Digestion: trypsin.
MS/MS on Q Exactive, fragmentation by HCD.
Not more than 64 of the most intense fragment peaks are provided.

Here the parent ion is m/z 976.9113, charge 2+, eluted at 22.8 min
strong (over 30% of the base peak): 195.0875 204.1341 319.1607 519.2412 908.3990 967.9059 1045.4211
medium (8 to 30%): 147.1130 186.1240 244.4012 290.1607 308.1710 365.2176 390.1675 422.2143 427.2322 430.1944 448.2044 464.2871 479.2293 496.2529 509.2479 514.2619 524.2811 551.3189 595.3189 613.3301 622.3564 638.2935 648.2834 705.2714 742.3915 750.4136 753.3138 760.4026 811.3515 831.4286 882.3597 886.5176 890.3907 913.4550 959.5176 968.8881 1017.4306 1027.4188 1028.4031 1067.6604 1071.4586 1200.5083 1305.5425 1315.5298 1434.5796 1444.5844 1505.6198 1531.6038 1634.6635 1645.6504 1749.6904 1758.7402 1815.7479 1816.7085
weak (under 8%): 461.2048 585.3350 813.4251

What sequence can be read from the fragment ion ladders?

The precursor has m/z 976.9113 and charge 2+, which gives a neutral mass of 1951.808 Da.

In the y series, reading runs from the C-terminus and begins at water plus a proton (19.018):
y1 147.1130: +128.0952 = K
y2 204.1341: +57.0211 = G
y3 319.1607: +115.0266 = D
y4 448.2044: +129.0437 = E
y5 519.2412: +71.0368 = A
y6 648.2834: +129.0422 = E
y7 811.3515: +163.0681 = Y
y8 908.3990: +97.0475 = P
y9 1071.4586: +163.0596 = Y
y10 1200.5083: +129.0497 = E
y11 1315.5298: +115.0215 = D
y12 1444.5844: +129.0546 = E
y13 1531.6038: +87.0194 = S
y14 1645.6504: +114.0466 = N
y15 1758.7402: +113.0898 = L/I
y16 1815.7479: +57.0077 = G
Between the last y ion and the whole peptide (MH+): 137.07 = H

b-ion ladder, read starting at the N-terminus, from a single proton (1.007):
b2 195.0875: +194.0802 = tentatively G + H, order unknown
b3 308.1710: +113.0835 = L/I
b4 422.2143: +114.0433 = N
b5 509.2479: +87.0336 = S
b6 638.2935: +129.0456 = E
b7 753.3138: +115.0203 = D
b8 882.3597: +129.0459 = E
b9 1045.4211: +163.0614 = Y
b11 1305.5425: +260.1214 = tentatively L/I + M(+15.99), or P + Y, order unknown
b12 1434.5796: +129.0371 = E
b13 1505.6198: +71.0402 = A
b14 1634.6635: +129.0437 = E
b15 1749.6904: +115.0269 = D
(MH+ - H2O) less the final b ion: 185.11 = tentatively G + K, order unknown

The assignment is HGLNSEDEYPYEAEDGK, and calculation gives its mass as 1951.807 Da. The ladders do not distinguish L from I.

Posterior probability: 0.99
What each peak is: 147.1130 -> y1; 186.1240 -> y2-H2O; 195.0875 -> b2; 204.1341 -> y2; 290.1607 -> b3-H2O; 308.1710 -> b3; 319.1607 -> y3; 390.1675 -> EYP internal; 422.2143 -> b4; 430.1944 -> y4-H2O; 448.2044 -> y4; 461.2048 -> PYEA internal; 509.2479 -> b5; 519.2412 -> y5; 638.2935 -> b6; 648.2834 -> y6; 705.2714 -> PYEAED internal; 753.3138 -> b7; 811.3515 -> y7; 882.3597 -> b8; 890.3907 -> y8-H2O; 908.3990 -> y8; 967.9059 -> p-H2O(2+); 1017.4306 -> a9; 1027.4188 -> b9-H2O; 1028.4031 -> b9-NH3; 1045.4211 -> b9; 1071.4586 -> y9; 1200.5083 -> y10; 1305.5425 -> b11; 1315.5298 -> y11; 1434.5796 -> b12; 1444.5844 -> y12; 1505.6198 -> b13; 1531.6038 -> y13; 1634.6635 -> b14; 1645.6504 -> y14; 1749.6904 -> b15; 1758.7402 -> y15; 1815.7479 -> y16